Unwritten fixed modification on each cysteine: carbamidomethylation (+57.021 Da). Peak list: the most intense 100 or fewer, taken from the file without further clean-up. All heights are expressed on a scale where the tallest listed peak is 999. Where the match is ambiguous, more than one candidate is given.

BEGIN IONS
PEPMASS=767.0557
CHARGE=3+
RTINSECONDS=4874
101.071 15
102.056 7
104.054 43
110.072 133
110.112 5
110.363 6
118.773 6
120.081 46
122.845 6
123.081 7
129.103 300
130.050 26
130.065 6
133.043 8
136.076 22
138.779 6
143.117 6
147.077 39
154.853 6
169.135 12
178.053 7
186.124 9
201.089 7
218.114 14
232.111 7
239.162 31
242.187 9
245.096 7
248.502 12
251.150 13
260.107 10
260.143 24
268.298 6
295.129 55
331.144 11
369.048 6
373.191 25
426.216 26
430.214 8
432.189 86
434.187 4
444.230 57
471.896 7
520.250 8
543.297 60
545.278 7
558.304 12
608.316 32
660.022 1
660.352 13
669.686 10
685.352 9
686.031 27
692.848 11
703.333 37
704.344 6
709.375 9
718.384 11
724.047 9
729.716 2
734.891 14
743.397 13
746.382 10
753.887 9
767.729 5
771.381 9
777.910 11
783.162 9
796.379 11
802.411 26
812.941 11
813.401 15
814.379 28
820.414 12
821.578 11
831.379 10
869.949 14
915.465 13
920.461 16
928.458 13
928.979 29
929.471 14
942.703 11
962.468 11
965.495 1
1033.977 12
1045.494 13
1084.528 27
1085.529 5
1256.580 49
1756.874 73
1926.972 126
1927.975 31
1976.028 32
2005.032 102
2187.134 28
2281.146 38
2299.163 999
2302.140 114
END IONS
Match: (ac)-AMKAVCVLKGDGPVQGTIHFE, probability 0.99
Mods: acetylation on the N-terminus
Precursor mass error: -2.1 ppm
Matched intensity: 66%
Backbone bonds with an ion: 14 of 20
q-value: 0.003
From protein: Superoxide dismutase [Cu-Zn] (Sod1, P08228)
Species: Mus musculus
Measured neutral mass: 2298.145 Da
Order not fixed by the main ion series: A1-M2, G10-D11, G12-P13, Q15-T17, F20-E21
Peaks accounted for: 101.071 [imm Q]; 102.056 [imm E]; 104.054 [imm M]; 110.072 [imm H]; 120.081 [imm F]; 130.050 [y1-H2O]; 133.043 [imm C(cam)]; 245.096 [b2]; 295.129 [y2]; 331.144 [AVC internal]; 373.191 [b3]; 426.216 [b4-H2O]; 430.214 [AVCV internal]; 432.189 [y3]; 444.230 [b4]; 543.297 [b5]; 545.278 [y4]; 608.316 [b11^2]; 685.352 [b13^2]; 692.848 [y13^2]; 703.333 [b6]; 734.891 [b14^2]; 802.411 [b7]; 813.401 [y7-H2O]; 814.379 [y7-NH3]; 869.949 [y16-H2O^2]; 915.465 [b8]; 928.458 [y17^2]; 1084.528 [y10]; 1085.529 [y10 isotope]; 1256.580 [y12]; 1756.874 [y16]; 1926.972 [y18]; 1927.975 [y18 isotope]; 2005.032 [b19]; 2299.163 [p]

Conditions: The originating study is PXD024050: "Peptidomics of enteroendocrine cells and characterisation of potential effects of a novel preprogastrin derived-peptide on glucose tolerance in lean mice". Origin (species): Mus musculus. These are peptides measured without any protease digest. Analysis was carried out on Q Exactive.